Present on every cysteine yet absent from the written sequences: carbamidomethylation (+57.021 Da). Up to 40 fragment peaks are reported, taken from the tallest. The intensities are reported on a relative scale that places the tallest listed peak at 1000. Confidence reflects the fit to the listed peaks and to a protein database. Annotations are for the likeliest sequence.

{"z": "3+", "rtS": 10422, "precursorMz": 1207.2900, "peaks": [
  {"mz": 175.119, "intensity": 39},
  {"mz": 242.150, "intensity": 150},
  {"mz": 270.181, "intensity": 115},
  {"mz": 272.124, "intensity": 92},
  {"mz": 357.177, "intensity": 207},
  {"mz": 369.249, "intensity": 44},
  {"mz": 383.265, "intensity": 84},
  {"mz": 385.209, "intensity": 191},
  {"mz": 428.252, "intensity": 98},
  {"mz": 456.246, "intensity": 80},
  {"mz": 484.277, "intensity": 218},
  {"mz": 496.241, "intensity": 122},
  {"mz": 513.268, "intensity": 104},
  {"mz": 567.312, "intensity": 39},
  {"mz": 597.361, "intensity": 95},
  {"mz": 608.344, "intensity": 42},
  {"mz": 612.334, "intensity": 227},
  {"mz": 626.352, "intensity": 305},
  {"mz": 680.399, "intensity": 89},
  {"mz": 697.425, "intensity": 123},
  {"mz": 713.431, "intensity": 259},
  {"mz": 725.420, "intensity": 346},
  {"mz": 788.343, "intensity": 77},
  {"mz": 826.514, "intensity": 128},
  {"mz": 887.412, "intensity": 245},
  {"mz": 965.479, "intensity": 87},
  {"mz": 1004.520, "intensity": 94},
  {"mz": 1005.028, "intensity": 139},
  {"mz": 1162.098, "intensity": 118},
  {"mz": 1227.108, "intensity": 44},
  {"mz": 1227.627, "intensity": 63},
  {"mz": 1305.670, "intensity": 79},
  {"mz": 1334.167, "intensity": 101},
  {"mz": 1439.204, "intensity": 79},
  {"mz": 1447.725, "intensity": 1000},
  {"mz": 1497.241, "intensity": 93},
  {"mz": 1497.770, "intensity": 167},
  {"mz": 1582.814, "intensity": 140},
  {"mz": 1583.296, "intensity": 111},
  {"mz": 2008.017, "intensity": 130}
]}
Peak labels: {"175.119": "y1", "713.431": "y6", "826.514": "y7", "1004.520": "y19++", "1447.725": "y29++", "242.150": "b2", "357.177": "b3", "456.246": "b4", "513.268": "b5", "626.352": "b6", "725.420": "b7", "1439.204": "y29-NH3++", "496.241": "b5-NH3", "608.344": "b6-H2O", "428.252": "a4", "697.425": "a7", "270.181": "int. VGL", "272.124": "int. DVG", "369.249": "int. VGLV", "385.209": "int. DVGL", "1005.028": "y19++ M+1"}
Candidate peptides:
* IQDVGLVPMGGVMSGAVPAAAAQEAVEEDIPIAKER as its M+1 isotope (probable, 90%)
PTMs: none; Elemental formula: C156H260N42O52S2; Monoisotopic mass: 3617.8433 Da; Share of listed intensity explained: 63%; Bond coverage: 10 of 35; Source protein: Large ribosomal subunit protein bL12m (MRPL12, P52815); Position in protein: 92-127; Species: Homo sapiens; Order not fixed by the main ion series: I1-Q2, P8-V17, P18-D29, P31-E35

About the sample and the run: The sample under study is from Homo sapiens. The sample: strain: K562; material: nuclear fraction; extract: total protein; method: nanoLC-MS/MS Q Exactive Plus, data-dependent. The proteins were cleaved with trypsin. MS/MS fragmentation: HCD.